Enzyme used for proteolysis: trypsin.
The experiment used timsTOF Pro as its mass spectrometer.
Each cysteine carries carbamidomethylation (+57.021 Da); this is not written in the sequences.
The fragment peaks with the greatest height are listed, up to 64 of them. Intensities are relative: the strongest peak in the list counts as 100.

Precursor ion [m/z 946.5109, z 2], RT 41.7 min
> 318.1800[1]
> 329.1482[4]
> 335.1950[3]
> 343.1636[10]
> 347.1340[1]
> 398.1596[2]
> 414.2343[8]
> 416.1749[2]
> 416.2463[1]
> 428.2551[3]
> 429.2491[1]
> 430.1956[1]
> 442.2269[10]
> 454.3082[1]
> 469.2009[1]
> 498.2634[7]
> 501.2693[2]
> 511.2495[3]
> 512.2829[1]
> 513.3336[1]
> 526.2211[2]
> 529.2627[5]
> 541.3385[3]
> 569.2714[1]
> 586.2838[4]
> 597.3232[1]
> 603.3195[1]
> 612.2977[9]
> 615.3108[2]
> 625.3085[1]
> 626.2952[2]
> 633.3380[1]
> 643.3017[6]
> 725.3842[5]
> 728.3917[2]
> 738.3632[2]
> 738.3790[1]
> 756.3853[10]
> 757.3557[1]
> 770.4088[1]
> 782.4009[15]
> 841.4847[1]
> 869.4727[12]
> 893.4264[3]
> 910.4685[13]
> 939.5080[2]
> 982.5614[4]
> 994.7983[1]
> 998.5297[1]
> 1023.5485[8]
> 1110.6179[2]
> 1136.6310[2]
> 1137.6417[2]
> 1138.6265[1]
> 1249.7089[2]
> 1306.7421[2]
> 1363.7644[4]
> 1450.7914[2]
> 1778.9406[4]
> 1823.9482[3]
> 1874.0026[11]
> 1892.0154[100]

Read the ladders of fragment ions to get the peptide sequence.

The precursor ion at m/z 946.5109 carries charge 2+, so its neutral mass is 1891.007 Da.

Here is the y series, read from the C-terminus and starting from water plus a proton (19.018):
y(n) 335.1950: +316.1772 = a gap of unknown composition
y(n) 498.2634: +163.0684 = Y
y(n) 612.2977: +114.0343 = N
y(n) 725.3842: +113.0865 = L/I
y(n) 782.4009: +57.0167 = G
y(n) 910.4685: +128.0676 = Q
y(n) 1023.5485: +113.0800 = L/I
y(n) 1136.6310: +113.0825 = L/I
y(n) 1249.7089: +113.0779 = L/I
y(n) 1306.7421: +57.0332 = G
y(n) 1363.7644: +57.0223 = G
y(n) 1450.7914: +87.0270 = S
y(n) 1778.9406: +328.1492 = a gap of unknown composition
Gap between the last y ion and the whole peptide (MH+): 113.07 = L/I

b ions: N-terminus first, starting mass one proton (1.007):
b(n) 343.1636: +342.1563 = a gap of unknown composition
b(n) 442.2269: +99.0633 = V
b(n) 529.2627: +87.0358 = S
b(n) 586.2838: +57.0211 = G
b(n) 643.3017: +57.0179 = G
b(n) 756.3853: +113.0836 = L/I
b(n) 869.4727: +113.0874 = L/I
b(n) 982.5614: +113.0887 = L/I
b(n) 1110.6179: +128.0565 = Q

From b 343.1636, y 1778.9406 and the neutral mass: 229.08 = tentatively D + N, order unknown

Together the steps give L<229.08>VSGGLLLQGLNY<316.1772>, with each open stretch written as its mass. Each L may be isoleucine.

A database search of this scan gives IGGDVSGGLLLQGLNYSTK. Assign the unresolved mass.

229.08 = GGD (calculated 229.070)
316.1772 = STK (calculated 316.175)
Total: 1891.005 Da calculated, 1891.007 Da from the precursor.

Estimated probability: 0.99
Peak labels:
mz,ion
329.1482,internal-GGDV
335.1950,y3
343.1636,b4
414.2343,a5
442.2269,b5
498.2634,y4
501.2693,a6
511.2495,b6-H2O
512.2829,y9^2+
529.2627,b6
586.2838,b7
612.2977,y5
615.3108,a8
643.3017,b8
725.3842,y6
728.3917,a9
738.3790,b9-H2O
756.3853,b9
782.4009,y7
841.4847,a10
869.4727,b10
893.4264,y8-NH3
910.4685,y8
982.5614,b11
1023.5485,y9
1110.6179,b12
1136.6310,y10
1137.6417,y10 13C
1249.7089,y11
1306.7421,y12
1363.7644,y13
1450.7914,y14
1778.9406,y18
1892.0154,precursor